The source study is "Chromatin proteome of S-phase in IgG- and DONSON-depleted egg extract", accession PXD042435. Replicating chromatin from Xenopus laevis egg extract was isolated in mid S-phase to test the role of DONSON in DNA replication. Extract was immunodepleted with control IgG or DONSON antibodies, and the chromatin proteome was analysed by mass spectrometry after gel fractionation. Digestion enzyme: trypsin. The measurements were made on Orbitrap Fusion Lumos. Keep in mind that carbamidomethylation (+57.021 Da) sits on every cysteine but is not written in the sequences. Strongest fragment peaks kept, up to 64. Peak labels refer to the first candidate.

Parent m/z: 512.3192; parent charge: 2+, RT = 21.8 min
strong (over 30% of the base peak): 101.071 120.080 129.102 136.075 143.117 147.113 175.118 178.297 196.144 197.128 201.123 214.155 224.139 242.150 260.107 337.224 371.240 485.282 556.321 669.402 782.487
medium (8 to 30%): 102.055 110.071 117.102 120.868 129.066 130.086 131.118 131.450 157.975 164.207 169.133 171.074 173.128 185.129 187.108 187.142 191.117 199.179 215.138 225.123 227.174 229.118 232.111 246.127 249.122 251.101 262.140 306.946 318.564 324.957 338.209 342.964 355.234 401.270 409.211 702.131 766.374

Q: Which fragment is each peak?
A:
mz,ion
175.118,y1+ +R
371.240,y3+ +PV
485.282,y4+ +N
556.321,y5+ +A
669.402,y6+ +L
782.487,y7+ +L
242.150,b2+ +QL
355.234,b3+ +L
224.139,b2-H2O+
225.123,b2-NH3+
337.224,b3-H2O+
338.209,b3-NH3+
101.071,a1+
214.155,a2+

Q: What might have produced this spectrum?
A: QLLLANPVR [near certain]